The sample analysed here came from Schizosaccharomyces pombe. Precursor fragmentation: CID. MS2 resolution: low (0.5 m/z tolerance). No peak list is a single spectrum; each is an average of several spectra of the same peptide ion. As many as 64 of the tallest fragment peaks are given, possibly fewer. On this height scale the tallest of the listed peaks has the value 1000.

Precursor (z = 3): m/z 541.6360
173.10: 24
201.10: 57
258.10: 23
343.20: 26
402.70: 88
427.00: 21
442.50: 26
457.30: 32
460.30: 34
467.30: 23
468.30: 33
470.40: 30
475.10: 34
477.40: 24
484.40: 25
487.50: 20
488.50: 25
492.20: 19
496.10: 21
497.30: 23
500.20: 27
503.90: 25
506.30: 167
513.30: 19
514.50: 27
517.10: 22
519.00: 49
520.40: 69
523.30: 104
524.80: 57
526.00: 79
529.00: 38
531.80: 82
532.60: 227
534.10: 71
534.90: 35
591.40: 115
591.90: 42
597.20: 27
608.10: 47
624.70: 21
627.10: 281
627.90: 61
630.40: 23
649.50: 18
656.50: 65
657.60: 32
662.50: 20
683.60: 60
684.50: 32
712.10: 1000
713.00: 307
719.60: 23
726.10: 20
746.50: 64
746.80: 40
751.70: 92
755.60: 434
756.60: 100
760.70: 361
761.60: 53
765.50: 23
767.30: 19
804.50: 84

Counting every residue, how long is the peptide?
Its length is 15 residues.

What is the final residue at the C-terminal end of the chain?
K, that is, lysine.

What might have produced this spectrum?
LSGLALC(cam)HDPVIVTK
Certainty: very strong, 99%

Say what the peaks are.
712.10 is y13^2+; 755.60 is y14^2+; 627.10 is y11^2+; 532.60 is b10^2+; 591.40 is y10^2+; 656.50 is y6; 201.10 is b2; 460.30 is y4; 657.60 is y6 13C; 173.10 is a2; 258.10 is b3

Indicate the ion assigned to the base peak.
The ion y13^2+ accounts for m/z 712.10: the last 13 residues (GLALCHDPVIVTK), charge 2+.

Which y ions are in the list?
y4, y6, y10, y11, y13 and y14.

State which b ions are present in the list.
b2, b3 and b10.